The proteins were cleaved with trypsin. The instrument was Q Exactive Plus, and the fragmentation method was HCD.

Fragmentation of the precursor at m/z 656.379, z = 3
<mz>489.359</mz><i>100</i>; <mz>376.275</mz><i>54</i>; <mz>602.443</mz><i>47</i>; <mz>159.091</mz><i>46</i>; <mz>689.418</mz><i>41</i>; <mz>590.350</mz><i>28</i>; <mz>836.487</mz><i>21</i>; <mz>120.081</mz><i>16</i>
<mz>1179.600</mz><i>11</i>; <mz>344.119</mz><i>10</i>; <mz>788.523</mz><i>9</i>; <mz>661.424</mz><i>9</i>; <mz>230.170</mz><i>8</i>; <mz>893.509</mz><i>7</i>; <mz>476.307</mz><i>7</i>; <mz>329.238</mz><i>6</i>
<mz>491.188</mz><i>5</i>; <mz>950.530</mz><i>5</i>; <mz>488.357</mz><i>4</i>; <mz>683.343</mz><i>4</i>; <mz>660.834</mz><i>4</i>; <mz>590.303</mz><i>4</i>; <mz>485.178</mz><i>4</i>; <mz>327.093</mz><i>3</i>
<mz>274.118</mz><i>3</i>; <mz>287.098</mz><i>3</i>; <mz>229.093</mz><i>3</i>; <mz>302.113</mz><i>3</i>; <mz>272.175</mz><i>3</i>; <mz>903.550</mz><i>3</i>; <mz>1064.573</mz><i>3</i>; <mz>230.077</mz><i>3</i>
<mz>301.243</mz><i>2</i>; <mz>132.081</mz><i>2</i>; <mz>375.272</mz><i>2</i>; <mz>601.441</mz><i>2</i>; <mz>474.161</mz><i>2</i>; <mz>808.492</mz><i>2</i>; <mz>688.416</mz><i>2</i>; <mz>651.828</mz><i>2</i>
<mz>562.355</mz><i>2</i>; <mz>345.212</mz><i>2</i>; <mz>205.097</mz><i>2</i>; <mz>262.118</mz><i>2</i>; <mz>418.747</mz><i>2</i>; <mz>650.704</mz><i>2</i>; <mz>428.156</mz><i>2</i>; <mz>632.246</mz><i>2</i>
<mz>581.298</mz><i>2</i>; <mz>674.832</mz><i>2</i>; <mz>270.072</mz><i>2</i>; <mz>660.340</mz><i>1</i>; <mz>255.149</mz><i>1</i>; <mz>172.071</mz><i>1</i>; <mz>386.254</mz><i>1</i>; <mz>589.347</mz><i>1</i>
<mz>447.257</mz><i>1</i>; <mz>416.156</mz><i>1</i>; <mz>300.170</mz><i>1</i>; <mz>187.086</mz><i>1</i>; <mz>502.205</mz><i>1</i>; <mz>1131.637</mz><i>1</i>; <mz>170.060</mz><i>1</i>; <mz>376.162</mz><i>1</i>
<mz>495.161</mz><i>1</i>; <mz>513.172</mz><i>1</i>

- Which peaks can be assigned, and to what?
  376.275 [y1 +K[TMT6plex]] | 489.359 [y2 +L] | 602.443 [y3 +L] | 788.523 [y4 +W] | 903.550 [y5 +D] | 1131.637 [y8 +GGN] | 329.238 [b1 +[TMT6plex]-V] | 476.307 [b2 +F] | 590.350 [b3 +N] | 689.418 [b4 +V] | 836.487 [b5 +F] | 893.509 [b6 +G] | 950.530 [b7 +G] | 1064.573 [b8 +N] | 1179.600 [b9 +D] | 386.254 [y4-NH3++] | 301.243 [a1] | 562.355 [a3] | 661.424 [a4] | 808.492 [a5] | 650.704 [prec-NH3+++] | 172.071 [GN internal] | 205.097 [FG internal] | 229.093 [GGN internal] | 230.077 [ND internal] | 262.118 [FN internal] | 272.175 [WL-CO internal] | 274.118 [DW-CO internal] | 287.098 [GND internal] | 300.170 [WL internal] | 302.113 [DW internal] | 344.119 [GGND internal] | 376.162 [FGGN internal] | 416.156 [NDW internal] | 120.081 [F immonium] | 159.091 [W immonium] | 230.170 [cleaved tag]

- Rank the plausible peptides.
  [TMT6plex]-VFNVFGGNDWLLK[TMT6plex]
Confidence in the match: 90%

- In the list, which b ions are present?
  b1, b2, b3, b4, b5, b6, b7, b8 and b9.